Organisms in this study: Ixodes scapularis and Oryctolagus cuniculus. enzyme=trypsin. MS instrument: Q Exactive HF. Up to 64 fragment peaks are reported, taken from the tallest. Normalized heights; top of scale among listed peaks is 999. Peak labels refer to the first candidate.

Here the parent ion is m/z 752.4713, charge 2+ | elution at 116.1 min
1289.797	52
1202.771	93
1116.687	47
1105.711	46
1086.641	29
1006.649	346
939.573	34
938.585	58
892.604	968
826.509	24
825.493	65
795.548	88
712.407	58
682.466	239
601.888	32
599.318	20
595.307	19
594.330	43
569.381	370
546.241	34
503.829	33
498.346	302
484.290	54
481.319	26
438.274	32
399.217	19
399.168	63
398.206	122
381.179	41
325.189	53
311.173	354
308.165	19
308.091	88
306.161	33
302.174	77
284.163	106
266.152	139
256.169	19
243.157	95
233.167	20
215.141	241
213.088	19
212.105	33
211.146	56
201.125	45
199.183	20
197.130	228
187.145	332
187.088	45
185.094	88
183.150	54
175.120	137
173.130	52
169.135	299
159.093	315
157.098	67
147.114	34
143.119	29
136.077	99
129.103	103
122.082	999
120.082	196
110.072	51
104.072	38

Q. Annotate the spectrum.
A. y1 +R = 175.12, y4 +PLI = 498.35, y5 +A = 569.38, y6 +L = 682.47, y7 +L = 795.55, y8 +P = 892.60, y9 +N = 1006.65, y9++ = 503.83, y10 +V = 1105.71, y11 +P = 1202.77, y11++ = 601.89, y12 +S = 1289.80, b2 +TL = 215.14, b3 +S = 302.17, y4-NH3 = 481.32, b2-H2O = 197.13, b3-H2O = 284.16, b6-H2O = 594.33, b6-NH3 = 595.31, a2 = 187.15, int. SP-CO = 157.10, int. LS-CO = 173.13, int. PL-CO = 183.15, int. SP = 185.09, int. LS = 201.13, int. PL = 211.15, int. NP = 212.11, int. PVN = 311.17, int. NPL = 325.19, int. SPVN = 398.21, int. NPLL = 438.27

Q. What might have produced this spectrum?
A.
1) TLSPVNPLLAPLIR - 99%
Probable second peptide in the scan: ETWFLLLDSHLK/2 at m/z 751.41, with y1 = 147.11, y4 = 484.29, y5 = 599.32, y6 = 712.41, y7 = 825.49